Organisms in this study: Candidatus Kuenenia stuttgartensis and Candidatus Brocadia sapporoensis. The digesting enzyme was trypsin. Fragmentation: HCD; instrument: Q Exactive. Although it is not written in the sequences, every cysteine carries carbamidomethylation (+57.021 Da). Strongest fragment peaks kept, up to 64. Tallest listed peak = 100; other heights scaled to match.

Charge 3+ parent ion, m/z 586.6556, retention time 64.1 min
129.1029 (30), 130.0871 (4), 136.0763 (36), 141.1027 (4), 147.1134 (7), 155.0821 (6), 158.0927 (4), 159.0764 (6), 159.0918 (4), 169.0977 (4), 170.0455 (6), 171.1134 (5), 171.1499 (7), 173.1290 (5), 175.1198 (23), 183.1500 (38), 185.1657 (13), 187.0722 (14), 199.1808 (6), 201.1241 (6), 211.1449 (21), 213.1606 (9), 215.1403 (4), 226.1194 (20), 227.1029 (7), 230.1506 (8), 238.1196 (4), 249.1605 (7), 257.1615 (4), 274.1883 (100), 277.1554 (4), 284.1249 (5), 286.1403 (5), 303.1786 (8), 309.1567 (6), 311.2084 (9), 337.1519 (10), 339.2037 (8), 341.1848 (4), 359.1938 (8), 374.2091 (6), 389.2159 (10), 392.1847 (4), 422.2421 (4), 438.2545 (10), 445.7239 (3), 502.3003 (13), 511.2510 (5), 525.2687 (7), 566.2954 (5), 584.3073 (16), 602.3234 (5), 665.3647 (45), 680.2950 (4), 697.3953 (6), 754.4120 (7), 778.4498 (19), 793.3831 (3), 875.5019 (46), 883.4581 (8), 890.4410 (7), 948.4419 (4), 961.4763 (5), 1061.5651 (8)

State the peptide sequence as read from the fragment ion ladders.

From precursor m/z 586.6556 and charge 3+, the neutral mass comes to 1756.945 Da.

y series (read from the C-terminus; start 19.018, water plus a proton):
y1 175.1198: +156.1020 = R
y2 274.1883: +99.0685 = V
y3 389.2159: +115.0276 = D
y4 502.3003: +113.0844 = L/I
y5 665.3647: +163.0644 = Y
y6 778.4498: +113.0851 = L/I
y7 875.5019: +97.0521 = P
y ion 1061.5651: +186.0632 = a gap, perhaps W, or A + D, or E + G
From the last y ion up to MH+: 696.39 = a stretch that the mass alone does not identify

b ladder as read from the N-terminus, with a proton (1.007) as the base:
b2 230.1506: +229.1433 = a gap, perhaps K + T
b3 359.1938: +129.0432 = E
b ion 584.3073: +225.1135 = a gap, perhaps P + Q
b ion 697.3953: +113.0880 = L/I
b ion 754.4120: +57.0167 = G
b ion 883.4581: +129.0461 = E

Partial sequence: [229.1433]E[225.1135]LGEPLYLDVR. Any L could be I.

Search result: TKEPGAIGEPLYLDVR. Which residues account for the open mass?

- TK: calculated 229.143, observed 229.1433
- PGA: calculated 225.111, observed 225.1135
Calculated mass 1756.936 Da; observed 1756.945 Da.

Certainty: 99%
Fragment matches:
| m/z | ion |
|---|---|
| 175.1198 | y1 +R |
| 274.1883 | y2 +V |
| 389.2159 | y3 +D |
| 502.3003 | y4 +L |
| 665.3647 | y5 +Y |
| 778.4498 | y6 +L |
| 875.5019 | y7 +P |
| 438.2545 | y7++ |
| 1061.5651 | y9 +GE |
| 230.1506 | b2 +TK |
| 359.1938 | b3 +E |
| 584.3073 | b6 +PGA |
| 697.3953 | b7 +I |
| 754.4120 | b8 +G |
| 883.4581 | b9 +E |
| 158.0927 | y1-NH3 |
| 257.1615 | y2-NH3 |
| 341.1848 | b3-H2O |
| 566.2954 | b6-H2O |
| 155.0821 | internal PG |
| 159.0764 | internal GE-CO |
| 171.1134 | internal IG |
| 183.1500 | internal PL-CO |
| 187.0722 | internal GE |
| 211.1449 | internal PL |
| 226.1194 | internal PGA |
| 227.1029 | internal EP |
| 249.1605 | internal LY-CO |
| 277.1554 | internal LY |
| 284.1249 | internal EPG |
| 339.2037 | internal PGAI |
| 374.2091 | internal PLY |
| 392.1847 | internal YLD |
| 525.2687 | internal PGAIGE |
| 602.3234 | internal PLYLD |
| 136.0763 | immonium Y |